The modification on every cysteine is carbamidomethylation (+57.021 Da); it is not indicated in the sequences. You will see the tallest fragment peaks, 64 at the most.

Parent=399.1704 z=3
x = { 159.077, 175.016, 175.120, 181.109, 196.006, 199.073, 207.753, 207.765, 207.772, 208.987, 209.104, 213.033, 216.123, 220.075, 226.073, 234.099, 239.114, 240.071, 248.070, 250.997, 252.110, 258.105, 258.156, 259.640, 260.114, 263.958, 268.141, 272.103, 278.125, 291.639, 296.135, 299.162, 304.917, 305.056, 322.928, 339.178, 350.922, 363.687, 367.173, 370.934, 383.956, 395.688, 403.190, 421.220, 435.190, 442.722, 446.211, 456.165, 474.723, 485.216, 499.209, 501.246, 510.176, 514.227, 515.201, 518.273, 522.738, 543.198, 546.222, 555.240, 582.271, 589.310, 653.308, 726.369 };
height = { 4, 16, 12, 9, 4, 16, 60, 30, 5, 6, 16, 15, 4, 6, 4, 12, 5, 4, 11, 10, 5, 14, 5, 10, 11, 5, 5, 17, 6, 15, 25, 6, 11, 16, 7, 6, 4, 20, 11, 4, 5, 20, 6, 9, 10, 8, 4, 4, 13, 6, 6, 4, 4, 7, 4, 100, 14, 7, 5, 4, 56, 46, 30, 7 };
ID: SCGTHAPYM(ox)R (98%)
Mods: oxidation on M9; Chemical formula: C48H74N16O16S2; Theoretical neutral mass: 1194.4910 Da; Precursor mass error: -1.4 ppm; Explained intensity: 55%; Backbone bonds with an ion: 7 of 9; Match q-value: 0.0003; Source protein: Autotaxin (Enpp2, Q9R1E6); Residues: 193-202; Protein's organism: Mus musculus; Neutral mass: 1194.489 Da; Order not shown by the fragments: S1-C2, Y8-M9
Fragment matches: [(175.120, "y1+"), (220.075, "a2+"), (248.070, "b2+"), (258.156, "y2-CH4SO+"), (259.640, "y4-CH4SO++"), (272.103, "b5++"), (278.125, "int(GTH-H2O)"), (291.639, "y4++"), (296.135, "int(GTH)"), (363.687, "y6-CH4SO++"), (367.173, "int(GTHA)"), (395.688, "y6++"), (421.220, "y3-CH4SO+"), (442.722, "y8-CH4SO++"), (446.211, "y7++"), (456.165, "int(CGTH)"), (474.723, "y8++"), (485.216, "y3+"), (515.201, "a5+"), (518.273, "y4-CH4SO+"), (543.198, "b5+"), (546.222, "y9-NH3++"), (582.271, "y4+"), (589.310, "y5-CH4SO+"), (653.308, "y5+"), (726.369, "y6-CH4SO+")]

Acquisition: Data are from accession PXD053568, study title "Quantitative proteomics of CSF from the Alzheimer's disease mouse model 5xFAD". The sample was taken from Mus musculus. Recorded for this sample: material: cerebrospinal fluid. Proteolytic enzyme: trypsin. Recorded with HCD fragmentation (instrument: Q Exactive HF).